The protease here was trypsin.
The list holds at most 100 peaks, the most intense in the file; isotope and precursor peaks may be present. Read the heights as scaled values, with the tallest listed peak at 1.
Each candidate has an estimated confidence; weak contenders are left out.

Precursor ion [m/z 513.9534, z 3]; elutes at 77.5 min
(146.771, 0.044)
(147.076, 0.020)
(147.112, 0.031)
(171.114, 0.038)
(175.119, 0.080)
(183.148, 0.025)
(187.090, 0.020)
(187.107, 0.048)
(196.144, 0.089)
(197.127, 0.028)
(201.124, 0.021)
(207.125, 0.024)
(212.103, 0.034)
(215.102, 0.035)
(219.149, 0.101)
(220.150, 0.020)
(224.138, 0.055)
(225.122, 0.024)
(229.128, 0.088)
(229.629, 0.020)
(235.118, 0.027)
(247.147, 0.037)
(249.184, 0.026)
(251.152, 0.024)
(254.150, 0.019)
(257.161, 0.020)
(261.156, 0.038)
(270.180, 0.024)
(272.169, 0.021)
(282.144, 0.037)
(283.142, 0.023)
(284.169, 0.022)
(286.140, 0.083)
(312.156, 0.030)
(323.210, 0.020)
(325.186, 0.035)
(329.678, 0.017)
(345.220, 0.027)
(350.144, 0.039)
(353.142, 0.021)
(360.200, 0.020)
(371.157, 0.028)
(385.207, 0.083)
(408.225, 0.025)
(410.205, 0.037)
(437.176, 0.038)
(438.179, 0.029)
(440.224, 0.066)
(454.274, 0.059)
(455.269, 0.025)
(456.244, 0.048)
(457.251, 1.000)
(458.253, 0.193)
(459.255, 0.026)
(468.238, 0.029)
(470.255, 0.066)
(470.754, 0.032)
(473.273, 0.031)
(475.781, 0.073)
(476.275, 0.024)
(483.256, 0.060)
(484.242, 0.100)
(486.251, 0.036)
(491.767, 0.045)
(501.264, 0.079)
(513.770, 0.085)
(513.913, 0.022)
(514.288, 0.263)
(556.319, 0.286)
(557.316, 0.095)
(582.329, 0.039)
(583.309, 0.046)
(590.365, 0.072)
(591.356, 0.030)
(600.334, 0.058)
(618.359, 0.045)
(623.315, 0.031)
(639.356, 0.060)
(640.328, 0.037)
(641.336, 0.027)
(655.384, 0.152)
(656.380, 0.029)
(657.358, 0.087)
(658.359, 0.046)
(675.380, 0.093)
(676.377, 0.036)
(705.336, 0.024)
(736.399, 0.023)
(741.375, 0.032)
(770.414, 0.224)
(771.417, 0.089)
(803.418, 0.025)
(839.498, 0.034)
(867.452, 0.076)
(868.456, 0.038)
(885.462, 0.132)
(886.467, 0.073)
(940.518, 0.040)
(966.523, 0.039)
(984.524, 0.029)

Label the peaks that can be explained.
GI internal = 171.114, y1 = 175.119, DV-CO internal = 187.107, VP internal = 197.127, b2-H2O = 212.103, DV internal = 215.102, y4++ = 229.128, y4++ isotope = 229.629, GIV internal = 270.180, GLD internal = 286.140, y3 = 360.200, b4-NH3 = 371.157, VGLD internal = 385.207, y4-NH3 = 440.224, y4 = 457.251, y4 isotope = 458.253, y4 2nd isotope = 459.255, a5 = 473.273, b5-H2O = 483.256, b5-NH3 = 484.242, b5 = 501.264, y5 = 556.319, b6-H2O = 582.329, b6-NH3 = 583.309, b6 = 600.334, b7-NH3 = 640.328, b7-NH3 isotope = 641.336, y6 = 655.384, b7 = 657.358, b7 isotope = 658.359, y7 = 770.414, y7 isotope = 771.417, b9-H2O = 867.452, b9-H2O isotope = 868.456, b9 = 885.462, b9 isotope = 886.467, y9 = 940.518, b10-H2O = 966.523, b10 = 984.524

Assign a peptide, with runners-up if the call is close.
* QTTGIVGLDVVPNAR, probability 0.99

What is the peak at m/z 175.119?
The ion y1 gives the peak at m/z 175.119; it corresponds to the last residue (R), charge 1+.

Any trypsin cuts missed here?
Zero missed sites.

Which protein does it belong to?
Probable NADH dehydrogenase [ubiquinone] 1 alpha subcomplex subunit 5, mitochondrial (At5g52840, Q9FLX7), residues 16 to 30 (not unique: other genes encoding it, 1).

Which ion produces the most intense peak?
The peak at m/z 457.251 belongs to y4, i.e. the last 4 residues (PNAR), charge 1+.